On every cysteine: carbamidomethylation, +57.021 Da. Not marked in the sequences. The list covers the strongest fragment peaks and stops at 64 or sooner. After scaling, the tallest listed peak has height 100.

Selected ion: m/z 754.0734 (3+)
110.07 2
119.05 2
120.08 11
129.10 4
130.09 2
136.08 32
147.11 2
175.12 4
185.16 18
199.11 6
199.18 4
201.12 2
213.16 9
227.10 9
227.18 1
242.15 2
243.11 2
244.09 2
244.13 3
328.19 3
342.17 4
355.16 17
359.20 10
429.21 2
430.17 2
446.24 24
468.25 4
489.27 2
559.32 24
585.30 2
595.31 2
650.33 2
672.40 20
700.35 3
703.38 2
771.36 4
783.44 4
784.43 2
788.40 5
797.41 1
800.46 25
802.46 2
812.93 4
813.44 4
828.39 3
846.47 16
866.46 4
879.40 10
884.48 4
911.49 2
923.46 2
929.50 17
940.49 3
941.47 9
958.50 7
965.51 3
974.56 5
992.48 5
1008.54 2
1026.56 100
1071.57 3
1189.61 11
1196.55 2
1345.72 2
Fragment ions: immonium F = 120.08; immonium Y = 136.08; y1+ = 175.12; int(PE-CO) = 199.11; a2+ = 199.18; int(LS) = 201.12; int(PE) = 227.10; b2+ = 227.18; int(QL) = 242.15; int(QN) = 243.11; int(DQ) = 244.09; int(PEQ) = 355.16; y3+ = 359.20; y4-NH3+ = 429.21; y4+ = 446.24; int(PEQL) = 468.25; y5+ = 559.32; y10++ = 595.31; y6+ = 672.40; y7-NH3+ = 783.44; b7+ = 788.40; y7+ = 800.46; y8-H2O+ = 911.49; y8+ = 929.50; b9-H2O+ = 940.49; b9-NH3+ = 941.47; b9+ = 958.50; y9-H2O+ = 1008.54; y9+ = 1026.56; y10+ = 1189.61
Candidate peptides:
1. LLDQNFGLGLYPEQLLSPSR, 99%
PTMs: none; Precursor error: +3.7 ppm; Matched intensity: 72%; Source protein: Protein lethal(2)essential for life (724274, A0A7M7FYH1); Location: 21-40; Organism: Apis mellifera; Precursor neutral mass: 2259.198 Da; Order not fixed by the main ion series: D3-G7, L8-G9, P18-S19

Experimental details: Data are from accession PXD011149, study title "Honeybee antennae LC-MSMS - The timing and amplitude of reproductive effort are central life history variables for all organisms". The sample is from Apis mellifera. The peptides result from digestion with trypsin. The experiment used Q Exactive as its mass spectrometer.